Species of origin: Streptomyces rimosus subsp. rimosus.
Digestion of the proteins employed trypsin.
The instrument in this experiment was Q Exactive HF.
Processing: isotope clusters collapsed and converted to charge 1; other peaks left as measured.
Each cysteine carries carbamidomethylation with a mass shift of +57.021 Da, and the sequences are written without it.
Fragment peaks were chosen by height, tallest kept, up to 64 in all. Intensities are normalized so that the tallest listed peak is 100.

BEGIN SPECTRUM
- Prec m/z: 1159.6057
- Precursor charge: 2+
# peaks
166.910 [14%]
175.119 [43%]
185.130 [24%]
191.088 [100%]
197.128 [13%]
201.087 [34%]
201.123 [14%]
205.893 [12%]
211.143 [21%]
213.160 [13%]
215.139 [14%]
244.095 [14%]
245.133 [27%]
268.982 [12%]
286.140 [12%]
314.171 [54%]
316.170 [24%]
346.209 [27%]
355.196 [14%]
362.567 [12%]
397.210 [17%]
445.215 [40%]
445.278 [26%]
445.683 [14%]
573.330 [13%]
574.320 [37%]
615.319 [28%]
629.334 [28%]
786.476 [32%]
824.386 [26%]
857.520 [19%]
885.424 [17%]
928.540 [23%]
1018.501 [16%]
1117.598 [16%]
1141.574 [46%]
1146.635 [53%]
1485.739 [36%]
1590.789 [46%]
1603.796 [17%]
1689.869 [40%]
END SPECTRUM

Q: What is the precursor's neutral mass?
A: By the relation M = (m/z − 1.00728) × 2, M is 2317.197 Da.

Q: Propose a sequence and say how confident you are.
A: MLAELAVNDTNAFAALVEVAQK
How sure: confident
Next best: none close

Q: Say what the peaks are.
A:
| m/z | ion |
|---|---|
| 314.17 | int. LAE |
| 1146.64 | y11 |
| 1590.79 | y15 |
| 445.22 | b4 |
| 1689.87 | y16 |
| 574.32 | y5 |
| 786.48 | y7 |
| 629.33 | b6 |
| 346.21 | y3 |
| 245.13 | b2 |
| 445.28 | y4 |
| 316.17 | b3 |
| 928.54 | y9 |
| 857.52 | y8 |

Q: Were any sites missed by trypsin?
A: The peptide contains none.

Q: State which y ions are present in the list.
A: y3, y4, y5, y7, y8, y9, y11, y15 and y16.

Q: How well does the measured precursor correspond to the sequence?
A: Calculation gives m/z 1159.6067, hence an error of -0.8 ppm.